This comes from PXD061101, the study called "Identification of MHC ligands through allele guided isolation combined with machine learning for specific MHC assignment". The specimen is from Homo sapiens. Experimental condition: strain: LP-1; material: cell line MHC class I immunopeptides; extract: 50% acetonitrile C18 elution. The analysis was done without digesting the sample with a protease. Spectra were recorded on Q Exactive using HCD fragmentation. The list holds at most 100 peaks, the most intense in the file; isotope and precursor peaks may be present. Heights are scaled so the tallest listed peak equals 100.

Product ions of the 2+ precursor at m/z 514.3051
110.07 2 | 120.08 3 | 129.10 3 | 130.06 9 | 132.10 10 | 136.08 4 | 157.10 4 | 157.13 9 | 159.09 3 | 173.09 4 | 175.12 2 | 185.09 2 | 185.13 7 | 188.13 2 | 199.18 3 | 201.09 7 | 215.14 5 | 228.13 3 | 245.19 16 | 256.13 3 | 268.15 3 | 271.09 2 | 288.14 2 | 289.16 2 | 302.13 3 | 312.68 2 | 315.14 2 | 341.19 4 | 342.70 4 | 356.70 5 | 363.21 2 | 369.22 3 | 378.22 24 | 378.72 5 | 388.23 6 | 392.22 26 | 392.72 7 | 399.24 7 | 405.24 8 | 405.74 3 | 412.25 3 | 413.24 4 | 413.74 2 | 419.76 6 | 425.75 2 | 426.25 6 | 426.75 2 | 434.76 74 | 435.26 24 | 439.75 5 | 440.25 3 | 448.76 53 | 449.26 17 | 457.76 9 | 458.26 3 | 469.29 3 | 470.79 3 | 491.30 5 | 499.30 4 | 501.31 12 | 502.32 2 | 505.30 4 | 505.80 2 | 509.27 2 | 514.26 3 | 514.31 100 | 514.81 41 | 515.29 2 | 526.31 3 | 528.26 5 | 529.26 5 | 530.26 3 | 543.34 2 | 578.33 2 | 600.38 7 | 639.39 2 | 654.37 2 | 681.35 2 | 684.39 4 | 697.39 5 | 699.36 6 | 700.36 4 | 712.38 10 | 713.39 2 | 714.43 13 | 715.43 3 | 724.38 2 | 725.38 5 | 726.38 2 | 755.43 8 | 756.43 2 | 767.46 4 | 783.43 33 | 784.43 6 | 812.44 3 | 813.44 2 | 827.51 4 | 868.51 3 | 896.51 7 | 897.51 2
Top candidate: SPRKGWALL (0.99)
PTMs: none
Intensity explained: 50%
Bond coverage: 8 of 8
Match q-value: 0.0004
Source protein: Multifunctional procollagen lysine hydroxylase and glycosyltransferase LH3 (PLOD3, O60568)
Protein's organism: Homo sapiens
Observed mass: 1026.596 Da
Peak identities: 132.10 y1, 157.10 a2, 159.09 immonium W, 185.09 b2, 245.19 y2, 315.14 internal GWA, 341.19 b3, 356.70 b6++, 392.22 b7++, 392.72 b7++ iso1, 439.75 b8-H2O++, 440.25 b8-NH3++, 448.76 b8++, 449.26 b8++ iso1, 469.29 b4, 470.79 y8++, 505.30 precursor-H2O++, 505.80 precursor-H2O++ iso1, 514.31 precursor++, 514.81 precursor++ iso1, 526.31 b5, 684.39 a6, 712.38 b6, 713.39 b6 iso1, 755.43 a7, 756.43 a7 iso1, 783.43 b7, 784.43 b7 iso1, 868.51 a8, 896.51 b8, 897.51 b8 iso1
Likely interfering peptide: EALNVLVNR (2+), giving 175.12 y1, 201.09 b2, 289.16 y2, 388.23 y3, 501.31 y4, 600.38 y5, 714.43 y6, 827.51 y7